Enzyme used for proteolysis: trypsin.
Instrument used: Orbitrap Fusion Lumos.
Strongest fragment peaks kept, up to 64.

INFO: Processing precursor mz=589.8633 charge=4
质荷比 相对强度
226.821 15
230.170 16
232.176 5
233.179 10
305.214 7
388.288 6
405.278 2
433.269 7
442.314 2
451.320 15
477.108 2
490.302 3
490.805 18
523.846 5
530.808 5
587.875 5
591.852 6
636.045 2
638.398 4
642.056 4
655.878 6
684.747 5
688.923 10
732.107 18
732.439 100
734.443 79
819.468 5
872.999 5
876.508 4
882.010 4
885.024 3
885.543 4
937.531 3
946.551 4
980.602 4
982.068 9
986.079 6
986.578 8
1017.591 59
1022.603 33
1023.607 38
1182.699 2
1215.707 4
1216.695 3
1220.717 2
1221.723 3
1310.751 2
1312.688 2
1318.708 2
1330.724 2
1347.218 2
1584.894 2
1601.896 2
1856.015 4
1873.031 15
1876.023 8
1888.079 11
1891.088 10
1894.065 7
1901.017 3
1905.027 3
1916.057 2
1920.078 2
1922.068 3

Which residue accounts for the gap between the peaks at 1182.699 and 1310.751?
Gap of 128.052 observed, consistent with residue mass 128.059 for glutamine (Q).

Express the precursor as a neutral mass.
It is 2355.424 Da, since (m/z − 1.00728) × 4 gives that value.

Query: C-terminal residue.
It is lysine (K).

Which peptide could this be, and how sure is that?
1) (+304.21)-QK(+304.21)DTTQYK(+304.21)K(+304.21) (high, 99%)

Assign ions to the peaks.
305.214 [cleaved tag], 405.278 [a1], 433.269 [b1], 442.314 [y2^2], 451.320 [y1], 490.805 [b3^2], 523.846 [y3^2], 587.875 [y4^2], 591.852 [b5^2], 636.045 [b8^3], 638.398 [y5^2], 642.056 [y8^3], 655.878 [b6^2], 688.923 [y6^2], 980.602 [b3], 1182.699 [b5], 1310.751 [b6]

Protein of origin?
Fumarate hydratase class I (fumB, Q6ML67), residues 85 to 93.